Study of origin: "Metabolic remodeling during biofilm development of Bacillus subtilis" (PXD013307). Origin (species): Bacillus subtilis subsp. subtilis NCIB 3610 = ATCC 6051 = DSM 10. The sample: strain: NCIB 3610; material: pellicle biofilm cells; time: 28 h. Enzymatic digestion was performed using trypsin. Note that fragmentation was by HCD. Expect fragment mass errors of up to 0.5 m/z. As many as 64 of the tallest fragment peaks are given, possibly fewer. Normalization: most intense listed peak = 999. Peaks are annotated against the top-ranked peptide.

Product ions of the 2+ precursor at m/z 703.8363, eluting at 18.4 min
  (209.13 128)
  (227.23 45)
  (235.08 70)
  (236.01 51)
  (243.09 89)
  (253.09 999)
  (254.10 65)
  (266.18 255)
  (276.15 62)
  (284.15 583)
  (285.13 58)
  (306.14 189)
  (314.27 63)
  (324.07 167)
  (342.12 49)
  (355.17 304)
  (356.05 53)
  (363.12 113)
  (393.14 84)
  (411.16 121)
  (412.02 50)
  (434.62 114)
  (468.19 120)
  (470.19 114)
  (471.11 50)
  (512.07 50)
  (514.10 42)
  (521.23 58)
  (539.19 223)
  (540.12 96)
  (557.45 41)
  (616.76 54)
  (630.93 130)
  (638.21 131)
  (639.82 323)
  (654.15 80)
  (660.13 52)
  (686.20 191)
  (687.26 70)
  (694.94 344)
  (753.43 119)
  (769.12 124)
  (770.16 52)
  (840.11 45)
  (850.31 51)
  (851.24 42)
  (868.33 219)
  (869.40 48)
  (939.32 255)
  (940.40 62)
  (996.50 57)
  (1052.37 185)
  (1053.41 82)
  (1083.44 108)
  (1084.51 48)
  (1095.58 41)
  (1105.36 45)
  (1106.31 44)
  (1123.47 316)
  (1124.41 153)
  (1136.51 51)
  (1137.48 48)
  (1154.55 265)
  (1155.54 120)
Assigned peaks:
y2: 284.15
y3: 355.17
y4: 468.19
y7: 753.43
y9: 996.50
y10: 1083.44
y11: 1154.55
b2: 253.09
b3: 324.07
b4: 411.16
b5: 539.19
b6: 654.15
b7: 769.12
b9: 939.32
b9²⁺: 470.19
b10: 1052.37
b11: 1123.47
b12²⁺: 630.93
y2-H2O: 266.18
y11-H2O: 1136.51
b2-H2O: 235.08
b3-H2O: 306.14
b4-H2O: 393.14
b11-H2O: 1105.36
y8²⁺ or b8²⁺: 434.62
b8 or y8: 868.33
parent-H2O²⁺: 694.94
y3 isotope: 356.05
b5 isotope: 540.12
b7 isotope: 770.16
b9 isotope: 940.40
b10 isotope: 1053.41
y10 isotope: 1084.51
b11 isotope: 1124.41
y11 isotope: 1155.54
Suggested sequence: HDASQDDVALAHK (confidence 99%)
Mods: none | Theoretical neutral mass: 1405.6586 Da | Explained intensity: 75% | Bonds covered: 10 of 12 | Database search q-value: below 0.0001 | From protein: Uncharacterized protein YmaD (ymaD, O31790) | Residues: 106-118 | Taxon: Bacillus subtilis